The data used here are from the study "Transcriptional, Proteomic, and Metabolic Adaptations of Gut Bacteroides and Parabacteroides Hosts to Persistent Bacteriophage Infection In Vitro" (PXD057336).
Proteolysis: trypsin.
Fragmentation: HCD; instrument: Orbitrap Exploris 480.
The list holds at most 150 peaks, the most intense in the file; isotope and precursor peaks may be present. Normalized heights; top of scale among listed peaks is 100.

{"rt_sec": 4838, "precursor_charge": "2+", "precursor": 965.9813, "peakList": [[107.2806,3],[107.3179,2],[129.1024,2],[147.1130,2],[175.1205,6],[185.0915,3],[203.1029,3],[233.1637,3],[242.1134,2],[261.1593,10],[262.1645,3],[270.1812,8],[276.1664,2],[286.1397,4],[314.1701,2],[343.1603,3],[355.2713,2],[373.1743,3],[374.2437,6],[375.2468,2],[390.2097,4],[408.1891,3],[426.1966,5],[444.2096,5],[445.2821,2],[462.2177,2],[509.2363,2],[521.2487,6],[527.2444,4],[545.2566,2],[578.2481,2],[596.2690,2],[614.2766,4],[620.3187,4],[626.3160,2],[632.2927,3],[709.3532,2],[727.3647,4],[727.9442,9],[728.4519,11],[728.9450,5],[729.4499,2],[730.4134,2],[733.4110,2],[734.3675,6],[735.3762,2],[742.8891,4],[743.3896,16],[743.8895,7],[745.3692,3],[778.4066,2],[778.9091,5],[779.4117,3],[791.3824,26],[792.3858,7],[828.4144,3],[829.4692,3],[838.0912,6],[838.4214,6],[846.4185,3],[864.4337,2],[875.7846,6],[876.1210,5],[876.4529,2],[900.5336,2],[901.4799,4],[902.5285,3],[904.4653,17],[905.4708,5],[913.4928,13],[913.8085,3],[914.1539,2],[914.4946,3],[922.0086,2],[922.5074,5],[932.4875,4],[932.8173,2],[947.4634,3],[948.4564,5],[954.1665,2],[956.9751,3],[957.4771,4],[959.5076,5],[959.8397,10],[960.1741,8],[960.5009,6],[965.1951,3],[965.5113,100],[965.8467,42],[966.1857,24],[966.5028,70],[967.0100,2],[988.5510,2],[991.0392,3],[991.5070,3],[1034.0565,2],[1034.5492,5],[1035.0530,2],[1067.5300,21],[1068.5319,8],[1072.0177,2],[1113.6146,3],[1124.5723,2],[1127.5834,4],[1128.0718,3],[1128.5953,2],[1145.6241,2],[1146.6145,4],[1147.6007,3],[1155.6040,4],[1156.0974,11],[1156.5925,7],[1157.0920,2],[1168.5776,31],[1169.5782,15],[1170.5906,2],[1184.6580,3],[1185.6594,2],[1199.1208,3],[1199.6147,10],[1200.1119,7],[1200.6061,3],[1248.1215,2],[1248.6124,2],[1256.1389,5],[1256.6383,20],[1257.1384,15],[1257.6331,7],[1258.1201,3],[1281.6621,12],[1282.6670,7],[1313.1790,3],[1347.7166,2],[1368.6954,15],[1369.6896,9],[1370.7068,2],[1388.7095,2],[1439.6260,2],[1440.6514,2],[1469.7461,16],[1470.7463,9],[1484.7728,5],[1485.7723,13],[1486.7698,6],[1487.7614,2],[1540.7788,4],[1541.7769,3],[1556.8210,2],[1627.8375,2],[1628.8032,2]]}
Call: TTTSATSLTYLGNVMNTR
Match confidence: very high
PTMs: none
Calculated mass: 1929.9466 Da
Mass error: +0.8 ppm
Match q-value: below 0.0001
Neutral mass: 1929.948 Da
Residues whose order the peaks leave open: T3-S4
Ion assignments: 175.1205: y1; 185.0915: b2-H2O; 203.1029: b2; 276.1664: y2; 286.1397: b3-H2O; 373.1743: b4-H2O; 390.2097: y3; 444.2096: b5-H2O; 462.2177: b5; 521.2487: y4; 545.2566: b6-H2O; 620.3187: y5; 632.2927: b7-H2O; 734.3675: y6; 735.3762: y6 iso1; 745.3692: b8-H2O; 791.3824: y7; 792.3858: y7 iso1; 846.4185: b9-H2O; 864.4337: b9; 904.4653: y8; 905.4708: y8 iso1; 956.9751: parent-H2O^2; 957.4771: parent-H2O^2 iso1; 1067.5300: y9; 1068.5319: y9 iso1; 1168.5776: y10; 1169.5782: y10 iso1; 1170.5906: y10 iso2; 1281.6621: y11; 1282.6670: y11 iso1; 1368.6954: y12; 1369.6896: y12 iso1; 1469.7461: y13; 1470.7463: y13 iso1; 1540.7788: y14; 1541.7769: y14 iso1